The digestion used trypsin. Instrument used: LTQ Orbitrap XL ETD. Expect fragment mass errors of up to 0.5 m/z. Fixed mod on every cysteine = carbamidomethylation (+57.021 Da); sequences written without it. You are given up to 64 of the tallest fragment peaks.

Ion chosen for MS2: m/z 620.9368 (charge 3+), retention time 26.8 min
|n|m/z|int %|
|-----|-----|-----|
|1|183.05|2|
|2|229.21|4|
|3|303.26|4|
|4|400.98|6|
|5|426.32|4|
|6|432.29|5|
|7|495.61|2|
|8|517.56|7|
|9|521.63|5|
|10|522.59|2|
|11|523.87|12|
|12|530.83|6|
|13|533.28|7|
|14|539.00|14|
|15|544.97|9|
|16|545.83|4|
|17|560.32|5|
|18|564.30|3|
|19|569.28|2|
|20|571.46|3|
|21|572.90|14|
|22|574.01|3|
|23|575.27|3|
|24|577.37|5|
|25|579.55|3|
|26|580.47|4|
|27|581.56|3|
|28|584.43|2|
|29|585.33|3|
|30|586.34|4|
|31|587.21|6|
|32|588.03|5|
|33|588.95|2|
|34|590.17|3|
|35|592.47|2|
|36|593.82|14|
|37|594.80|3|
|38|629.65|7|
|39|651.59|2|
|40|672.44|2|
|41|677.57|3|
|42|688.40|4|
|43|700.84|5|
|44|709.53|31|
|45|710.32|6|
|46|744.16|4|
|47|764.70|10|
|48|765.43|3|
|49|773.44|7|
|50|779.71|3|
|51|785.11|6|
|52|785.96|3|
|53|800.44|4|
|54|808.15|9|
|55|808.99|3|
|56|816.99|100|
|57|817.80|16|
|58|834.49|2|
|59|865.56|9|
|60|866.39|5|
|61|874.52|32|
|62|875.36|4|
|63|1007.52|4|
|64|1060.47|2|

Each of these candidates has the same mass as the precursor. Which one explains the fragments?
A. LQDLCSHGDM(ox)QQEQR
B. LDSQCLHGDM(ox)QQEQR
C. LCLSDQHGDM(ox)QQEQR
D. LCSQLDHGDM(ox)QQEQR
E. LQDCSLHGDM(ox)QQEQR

It's B: LDSQCLHGDM(ox)QQEQR.

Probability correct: 99%
Ion assignments:
- b2, 229.21
- y2, 303.26
- y3, 432.29
- y13-H2O^3, 539.00
- y13^3, 544.97
- y4, 560.32
- y9^2, 572.90
- y5, 688.40
- y11^2, 709.53
- y12-H2O^2 or y12-NH3^2, 764.70
- y12^2, 773.44
- y13-H2O^2 or y13-NH3^2, 808.15
- y13^2, 816.99
- y14-H2O^2, 865.56
- y14^2, 874.52
- y8, 1007.52